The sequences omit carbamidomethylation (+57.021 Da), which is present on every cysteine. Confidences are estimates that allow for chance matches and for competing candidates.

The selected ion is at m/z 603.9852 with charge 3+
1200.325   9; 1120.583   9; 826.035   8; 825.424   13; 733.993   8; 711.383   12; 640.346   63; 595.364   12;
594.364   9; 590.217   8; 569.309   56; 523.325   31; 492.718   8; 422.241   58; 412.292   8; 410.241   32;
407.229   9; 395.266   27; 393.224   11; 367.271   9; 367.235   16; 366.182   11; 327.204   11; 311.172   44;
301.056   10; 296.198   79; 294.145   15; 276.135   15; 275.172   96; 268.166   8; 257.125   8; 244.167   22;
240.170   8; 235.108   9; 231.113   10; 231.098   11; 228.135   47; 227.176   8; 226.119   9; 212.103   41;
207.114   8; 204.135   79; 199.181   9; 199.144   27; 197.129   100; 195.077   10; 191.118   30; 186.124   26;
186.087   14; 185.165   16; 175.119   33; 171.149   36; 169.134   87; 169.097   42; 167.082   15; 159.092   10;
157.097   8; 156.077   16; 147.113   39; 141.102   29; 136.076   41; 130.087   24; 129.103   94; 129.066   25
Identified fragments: 147.113 y1, 204.135 y2, 275.172 y3, 422.241 y4, 569.309 y5, 640.346 y6, 711.383 y7, 825.424 y9, 212.103 b2, 311.172 b3, 410.241 b4, 129.103 y1-18, 130.087 y1-17, 186.124 y2-18, 186.087 GGA internal, 257.125 GGAA internal, 276.135 FAG internal, 296.198 PVV internal, 327.204 VVQ internal, 366.182 AFF internal, 395.266 PVVV internal, 523.325 PVVVQ internal
Proposed sequence: [+43.0058]-APVVVQFSNGGAAFFAGK
Estimated probability: 80%
Runners-up: anything else, 20%

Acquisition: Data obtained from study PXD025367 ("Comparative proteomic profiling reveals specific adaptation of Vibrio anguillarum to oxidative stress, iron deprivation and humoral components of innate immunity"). Organism(s): Vibrio anguillarum. The digest was prepared with trypsin. Measured on Q Exactive (HCD).